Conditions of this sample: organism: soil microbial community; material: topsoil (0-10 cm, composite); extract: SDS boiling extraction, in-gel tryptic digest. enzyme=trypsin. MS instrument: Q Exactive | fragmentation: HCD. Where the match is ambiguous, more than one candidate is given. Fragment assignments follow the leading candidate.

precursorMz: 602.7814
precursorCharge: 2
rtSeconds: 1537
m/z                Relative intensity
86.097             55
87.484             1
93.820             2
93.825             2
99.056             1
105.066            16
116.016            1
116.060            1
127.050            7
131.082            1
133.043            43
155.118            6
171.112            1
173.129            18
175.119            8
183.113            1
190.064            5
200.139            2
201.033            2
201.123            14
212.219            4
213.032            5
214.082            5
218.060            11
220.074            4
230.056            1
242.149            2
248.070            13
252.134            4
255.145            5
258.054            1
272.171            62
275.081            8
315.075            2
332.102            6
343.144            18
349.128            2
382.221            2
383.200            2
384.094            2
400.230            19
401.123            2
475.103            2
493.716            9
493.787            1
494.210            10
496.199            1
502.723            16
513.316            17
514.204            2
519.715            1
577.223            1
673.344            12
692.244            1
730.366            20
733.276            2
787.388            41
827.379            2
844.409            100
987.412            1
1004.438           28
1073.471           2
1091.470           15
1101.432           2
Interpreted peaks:
* 175.12 = y1
* 272.17 = y2
* 400.23 = y3
* 513.32 = y4
* 673.34 = y5
* 730.37 = y6
* 787.39 = y7
* 844.41 = y8
* 1004.44 = y9
* 502.72 = y9++
* 1091.47 = y10
* 201.12 = b2
* 692.24 = b7
* 255.15 = y2-NH3
* 382.22 = y3-H2O
* 383.20 = y3-NH3
* 827.38 = y8-NH3
* 987.41 = y9-NH3
* 494.21 = y9-NH3++
* 183.11 = b2-H2O
* 343.14 = b3-H2O
* 514.20 = b6-H2O
* 173.13 = a2
* 190.06 = C[Carbamidomethyl]G-CO internal
* 218.06 = C[Carbamidomethyl]G internal
* 220.07 = SC[Carbamidomethyl]-CO internal
* 242.15 = LQ internal
* 248.07 = SC[Carbamidomethyl] internal
* 275.08 = C[Carbamidomethyl]GG internal
* 332.10 = C[Carbamidomethyl]GGG internal
* 86.10 = immonium L/I
* 133.04 = immonium C(cam)
Call: LSC[Carbamidomethyl]GGGC[Carbamidomethyl]LQPR
Estimated confidence: firm
Could also be: n/a
Modifications: carbamidomethylation on C3 and carbamidomethylation on C7 | Formula: C47H81N17O16S2 | Calculated mass: 1203.5489 Da | Mass error: -0.5 ppm | Bonds covered: 10 of 10 | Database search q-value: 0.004 | Stretches of unproven order: none